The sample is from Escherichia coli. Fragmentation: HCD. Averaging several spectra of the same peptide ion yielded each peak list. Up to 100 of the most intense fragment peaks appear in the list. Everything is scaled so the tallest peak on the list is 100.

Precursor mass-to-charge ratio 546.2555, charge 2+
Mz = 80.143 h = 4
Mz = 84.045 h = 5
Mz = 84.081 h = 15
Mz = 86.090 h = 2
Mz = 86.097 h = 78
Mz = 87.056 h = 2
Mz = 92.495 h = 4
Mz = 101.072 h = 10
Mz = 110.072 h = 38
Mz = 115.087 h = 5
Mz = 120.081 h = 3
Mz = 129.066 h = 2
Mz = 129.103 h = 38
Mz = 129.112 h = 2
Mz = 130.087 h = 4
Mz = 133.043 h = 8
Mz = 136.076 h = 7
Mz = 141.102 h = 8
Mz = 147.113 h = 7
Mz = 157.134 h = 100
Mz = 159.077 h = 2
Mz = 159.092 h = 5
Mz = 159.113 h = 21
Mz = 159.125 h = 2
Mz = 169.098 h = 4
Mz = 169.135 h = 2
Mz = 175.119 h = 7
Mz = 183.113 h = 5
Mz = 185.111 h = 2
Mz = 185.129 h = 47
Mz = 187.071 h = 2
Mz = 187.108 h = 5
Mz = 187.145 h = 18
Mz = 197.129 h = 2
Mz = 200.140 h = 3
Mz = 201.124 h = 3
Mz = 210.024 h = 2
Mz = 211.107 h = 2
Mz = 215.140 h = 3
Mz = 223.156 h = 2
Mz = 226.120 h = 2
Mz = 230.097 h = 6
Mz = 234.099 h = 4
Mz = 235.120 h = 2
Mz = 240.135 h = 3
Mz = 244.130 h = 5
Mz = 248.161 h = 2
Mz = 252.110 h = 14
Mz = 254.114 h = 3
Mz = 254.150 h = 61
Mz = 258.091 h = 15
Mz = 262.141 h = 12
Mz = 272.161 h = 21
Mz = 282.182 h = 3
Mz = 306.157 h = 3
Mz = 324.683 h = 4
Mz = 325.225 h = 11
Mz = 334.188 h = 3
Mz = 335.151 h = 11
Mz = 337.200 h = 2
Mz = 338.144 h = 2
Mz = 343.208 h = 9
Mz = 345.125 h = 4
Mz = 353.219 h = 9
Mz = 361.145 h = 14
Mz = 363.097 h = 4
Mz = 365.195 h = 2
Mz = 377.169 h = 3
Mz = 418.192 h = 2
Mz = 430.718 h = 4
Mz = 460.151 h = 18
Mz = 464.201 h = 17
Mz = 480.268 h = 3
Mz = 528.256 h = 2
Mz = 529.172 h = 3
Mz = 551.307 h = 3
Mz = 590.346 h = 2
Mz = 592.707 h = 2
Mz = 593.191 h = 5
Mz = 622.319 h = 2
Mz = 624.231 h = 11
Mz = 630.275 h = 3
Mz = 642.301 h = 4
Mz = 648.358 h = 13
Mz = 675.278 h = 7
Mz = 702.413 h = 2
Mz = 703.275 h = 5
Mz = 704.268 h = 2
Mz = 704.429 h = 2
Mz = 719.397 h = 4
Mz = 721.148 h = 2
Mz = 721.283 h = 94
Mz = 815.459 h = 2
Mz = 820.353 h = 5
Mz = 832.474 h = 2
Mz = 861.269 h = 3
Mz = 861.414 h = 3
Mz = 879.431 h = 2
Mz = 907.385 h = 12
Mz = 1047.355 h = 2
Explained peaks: y1 = 147.113, y2 = 262.141, y3 = 377.169, y4 = 464.201, y5 = 624.231, y6 = 721.283, y6^2 = 361.145, y7 = 820.353, y8 = 907.385, b2 = 185.129, b3 = 272.161, y1-H2O = 129.103, y1-NH3 = 130.087, y2-H2O = 244.130, y6-H2O = 703.275, b3-H2O = 254.150, b4-H2O = 353.219, a2 = 157.134, internal SV-CO = 159.113, internal SV-H2O = 169.098, internal VP-CO = 169.135, internal LS-H2O = 183.113, internal SV = 187.108, internal VP = 197.129, internal LS = 201.124, internal PC[Carbamidomethyl]-CO = 230.097, internal PC[Carbamidomethyl] = 258.091, internal PC[Carbamidomethyl]S = 345.125, internal C[Carbamidomethyl]SD = 363.097, internal PC[Carbamidomethyl]SD = 460.151, imm. K-NH3 = 84.081, imm. L/I = 86.097, imm. C(cam) = 133.043, y6-H2O iso1 = 704.268
ID: ALSVPC[Carbamidomethyl]SDS[Formyl]K
Probability: 99%
Molecular formula: C44H74N12O18S; Protein's organism: Escherichia coli; Order not shown by the fragments: A1-L2